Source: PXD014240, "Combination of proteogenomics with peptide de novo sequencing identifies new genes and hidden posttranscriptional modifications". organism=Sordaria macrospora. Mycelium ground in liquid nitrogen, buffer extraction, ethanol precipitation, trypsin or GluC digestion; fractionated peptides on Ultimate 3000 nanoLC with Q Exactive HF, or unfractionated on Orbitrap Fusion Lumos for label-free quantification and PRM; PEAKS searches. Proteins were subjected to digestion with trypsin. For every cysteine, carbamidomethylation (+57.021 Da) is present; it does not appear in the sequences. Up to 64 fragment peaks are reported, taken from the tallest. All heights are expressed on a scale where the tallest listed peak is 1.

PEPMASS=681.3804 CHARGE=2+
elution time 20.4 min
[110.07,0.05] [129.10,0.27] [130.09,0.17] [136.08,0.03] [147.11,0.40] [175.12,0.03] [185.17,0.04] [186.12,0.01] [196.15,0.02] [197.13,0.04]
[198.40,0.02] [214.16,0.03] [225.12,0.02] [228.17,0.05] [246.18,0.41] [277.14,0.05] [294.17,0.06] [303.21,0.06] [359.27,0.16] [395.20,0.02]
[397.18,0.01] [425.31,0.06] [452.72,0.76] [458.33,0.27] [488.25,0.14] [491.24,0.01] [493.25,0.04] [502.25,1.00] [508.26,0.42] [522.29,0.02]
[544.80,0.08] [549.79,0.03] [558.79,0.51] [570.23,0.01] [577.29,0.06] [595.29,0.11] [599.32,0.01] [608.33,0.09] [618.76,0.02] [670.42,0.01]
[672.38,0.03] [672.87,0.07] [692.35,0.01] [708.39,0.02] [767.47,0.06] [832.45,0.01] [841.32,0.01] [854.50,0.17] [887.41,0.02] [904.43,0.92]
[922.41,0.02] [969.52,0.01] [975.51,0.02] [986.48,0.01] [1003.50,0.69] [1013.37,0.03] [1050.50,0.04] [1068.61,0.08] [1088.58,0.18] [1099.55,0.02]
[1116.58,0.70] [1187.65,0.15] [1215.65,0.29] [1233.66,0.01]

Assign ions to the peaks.
y1 +K (147.11), y2 +V (246.18), y3 +L (359.27), y4 +V (458.33), y6 +PD (670.42), y7 +P (767.47), y8 +S (854.50), y9 +D (969.52), b2 +HR (294.17), b4 +VD (508.26), b5 +S (595.29), b6 +P (692.35), b7++ +P (395.20), b8 +D (904.43), b8++ (452.72), b9 +V (1003.50), b9++ (502.25), b10 +L (1116.58), b10++ (558.79), b11 +V (1215.65), b11++ (608.33), y1-H2O (129.10), y1-NH3 (130.09), y2-H2O (228.17), b2-NH3 (277.14), b4-NH3 (491.24), b5-H2O (577.29), b8-NH3 (887.41), b9-H2O++ (493.25), b10-NH3 (1099.55), b10-H2O++ (549.79), b11-H2O++ (599.32), a9 (975.51), a10 (1088.58), a11 (1187.65), precursor-H2O++ (672.38), precursor-NH3++ (672.87), PPDVL internal (522.29), imm(H) (110.07)

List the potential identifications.
HRVDSPPDVLVK
Chance of being right: 99%

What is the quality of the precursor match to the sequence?
The theoretical value, m/z 681.3804, yields a relative error of 0.0 ppm.

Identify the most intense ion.
m/z 502.25 is assigned as b9++, that is, the first 9 residues (HRVDSPPDV), charge 2+.

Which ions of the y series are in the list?
y1, y2, y3, y4, y6, y7, y8 and y9.

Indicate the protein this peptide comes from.
Uncharacterized protein (SMACR_00628, A0A8S8ZR78), residues 137 to 148.